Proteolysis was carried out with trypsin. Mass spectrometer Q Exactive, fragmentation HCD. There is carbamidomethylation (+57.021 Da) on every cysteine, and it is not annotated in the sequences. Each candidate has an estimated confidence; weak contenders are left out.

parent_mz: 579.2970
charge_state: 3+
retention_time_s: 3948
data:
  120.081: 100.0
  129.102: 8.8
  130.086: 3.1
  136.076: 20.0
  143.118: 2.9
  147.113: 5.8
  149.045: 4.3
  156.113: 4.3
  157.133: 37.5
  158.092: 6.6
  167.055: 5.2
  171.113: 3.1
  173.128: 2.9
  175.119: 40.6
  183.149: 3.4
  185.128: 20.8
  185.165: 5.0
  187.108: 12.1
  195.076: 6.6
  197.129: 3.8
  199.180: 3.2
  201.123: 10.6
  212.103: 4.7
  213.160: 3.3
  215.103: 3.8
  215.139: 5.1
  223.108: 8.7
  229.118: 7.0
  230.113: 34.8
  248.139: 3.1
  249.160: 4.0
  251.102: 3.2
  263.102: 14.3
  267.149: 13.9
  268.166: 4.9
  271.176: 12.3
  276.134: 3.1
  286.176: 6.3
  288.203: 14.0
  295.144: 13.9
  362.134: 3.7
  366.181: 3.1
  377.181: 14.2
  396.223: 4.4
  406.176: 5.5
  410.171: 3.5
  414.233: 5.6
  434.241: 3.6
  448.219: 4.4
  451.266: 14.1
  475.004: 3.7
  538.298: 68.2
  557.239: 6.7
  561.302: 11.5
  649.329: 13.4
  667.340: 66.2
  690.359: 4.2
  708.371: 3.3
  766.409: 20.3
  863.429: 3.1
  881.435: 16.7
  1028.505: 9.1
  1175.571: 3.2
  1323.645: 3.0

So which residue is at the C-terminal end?
Arginine (R)

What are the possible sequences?
AITQFFFDVESYLR
ID confidence: 99%
Runners-up: none

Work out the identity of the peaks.
y1 = 175.119 | y2 = 288.203 | y3 = 451.266 | y4 = 538.298 | y5 = 667.340 | y6 = 766.409 | y7 = 881.435 | y8 = 1028.505 | y9 = 1175.571 | b2 = 185.128 | b3 = 286.176 | b4 = 414.233 | b5 = 561.302 | b6 = 708.371 | y1-NH3 = 158.092 | y2-NH3 = 271.176 | y3-NH3 = 434.241 | y5-H2O = 649.329 | y7-H2O = 863.429 | b3-H2O = 268.166 | b4-H2O = 396.223 | b6-H2O = 690.359 | a2 = 157.133 | internal-DV-CO = 187.108 | internal-IT-H2O = 197.129 | internal-VE-CO = 201.123 | internal-TQ-H2O = 212.103 | internal-DV = 215.103 | internal-IT = 215.139 | internal-SY-CO = 223.108 | internal-VE = 229.118 | internal-TQ = 230.113 | internal-QF-CO = 248.139 | internal-SY = 251.102 | internal-FD = 263.102 | internal-FF-CO = 267.149 | internal-QF = 276.134 | internal-FF = 295.144 | internal-TQF = 377.181 | internal-FFD = 410.171 | internal-FFFD = 557.239 | F immonium = 120.081 | Y immonium = 136.076